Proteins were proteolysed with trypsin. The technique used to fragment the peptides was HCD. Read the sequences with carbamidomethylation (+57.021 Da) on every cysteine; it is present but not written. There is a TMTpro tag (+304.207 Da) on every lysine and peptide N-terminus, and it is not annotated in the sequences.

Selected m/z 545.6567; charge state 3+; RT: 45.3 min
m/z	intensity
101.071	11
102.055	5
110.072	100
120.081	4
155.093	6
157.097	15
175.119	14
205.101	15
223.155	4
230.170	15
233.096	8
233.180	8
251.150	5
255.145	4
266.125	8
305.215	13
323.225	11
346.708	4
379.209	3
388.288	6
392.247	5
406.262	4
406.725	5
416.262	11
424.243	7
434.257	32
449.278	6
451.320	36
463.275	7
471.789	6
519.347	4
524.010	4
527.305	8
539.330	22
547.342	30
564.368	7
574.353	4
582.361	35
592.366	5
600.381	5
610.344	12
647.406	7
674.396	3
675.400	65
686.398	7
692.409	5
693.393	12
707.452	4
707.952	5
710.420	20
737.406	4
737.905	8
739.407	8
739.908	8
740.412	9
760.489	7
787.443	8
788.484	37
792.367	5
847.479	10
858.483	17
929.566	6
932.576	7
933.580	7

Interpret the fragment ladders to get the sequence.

Converting the precursor at m/z 545.6567 (3+) to neutral mass gives 1633.948 Da.

The y series goes from the C-terminus, and its starting value is water plus a proton (19.018):
y1 451.320: +432.302 = K(+304.21)
y2 582.361: +131.041 = M
y3 710.420: +128.059 = Q
y4 847.479: +137.059 = H
Taking the last y ion from MH+ leaves 787.48 = residues left unassigned

b series, N-terminal residue first, counted from a proton (1.007):
b1 434.257: +433.250 = E with the terminal +304.21
b2 547.342: +113.085 = L/I
b3 675.400: +128.058 = Q
b4 788.484: +113.084 = L/I

It matches EIQLHQMK, which is 1633.947 Da by calculation. The mass differences alone cannot distinguish L from I.

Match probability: 99%
Annotation: 101.071 (imm Q); 102.055 (imm E); 110.072 (imm H); 223.155 (int. LH-CO); 251.150 (int. LH); 266.125 (int. HQ); 305.215 (intact tag); 379.209 (int. QLH); 406.262 (a1); 424.243 (y4²⁺); 434.257 (b1); 451.320 (y1); 463.275 (b5²⁺); 519.347 (a2); 527.305 (b6²⁺); 547.342 (b2); 582.361 (y2); 647.406 (a3); 675.400 (b3); 692.409 (y3-H2O); 693.393 (y3-NH3); 710.420 (y3); 760.489 (a4); 788.484 (b4); 847.479 (y4)